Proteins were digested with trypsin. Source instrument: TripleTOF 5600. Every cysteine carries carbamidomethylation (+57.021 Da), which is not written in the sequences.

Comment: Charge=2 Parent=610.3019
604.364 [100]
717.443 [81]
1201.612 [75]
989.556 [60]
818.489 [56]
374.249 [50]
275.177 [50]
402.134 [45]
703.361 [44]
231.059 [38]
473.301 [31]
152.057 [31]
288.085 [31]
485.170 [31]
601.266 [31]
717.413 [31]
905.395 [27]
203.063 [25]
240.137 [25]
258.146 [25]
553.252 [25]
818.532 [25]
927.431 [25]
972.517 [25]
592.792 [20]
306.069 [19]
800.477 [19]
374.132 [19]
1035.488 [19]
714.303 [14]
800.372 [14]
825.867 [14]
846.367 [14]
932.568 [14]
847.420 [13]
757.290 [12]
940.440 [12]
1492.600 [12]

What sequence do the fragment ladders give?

The 2+ precursor ion, m/z 610.3019, has neutral mass 1218.589 Da.

The y series goes from the C-terminus, and its starting value is water plus a proton (19.018):
y2 275.177: +256.159 = a gap that could be K + Q
y3 374.249: +99.072 = V
y4 473.301: +99.052 = V
y6 717.443: +244.142 = a gap that could be L/I + M
y7 818.489: +101.046 = T
y9 989.556: +171.067 = a gap that could be G + N
Last y ion to MH+: 230.04 = tentatively D + D

b series, N-terminal residue first, counted from a proton (1.007):
b2 231.059: +230.052 = tentatively D + D
b3 288.085: +57.026 = G
b4 402.134: +114.049 = N
b 846.367: +444.233 = an open gap
From the end of the b ladder to the whole peptide (MH+, less water): 355.22 = an open gap

Putting the steps together: [230.052]GNT[244.142]VV[256.159]. This is not a full sequence.

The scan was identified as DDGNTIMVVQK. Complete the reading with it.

230.052 = DD (calculated 230.054)
244.142 = IM (calculated 244.125)
256.159 = QK (calculated 256.154)
Its calculated mass is 1218.591 Da, and the precursor gives 1218.589.

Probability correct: 99%
Explained peaks: a2 203.063; b2 231.059; y2-NH3 258.146; y2 275.177; b3 288.085; a4 374.132; y3 374.249; b4 402.134; y4 473.301; b5-H2O 485.170; y5 604.364; y6 717.443; y7-H2O 800.477; y7 818.489; b8 846.367; b9-H2O 927.431; y9-NH3 972.517; y9 989.556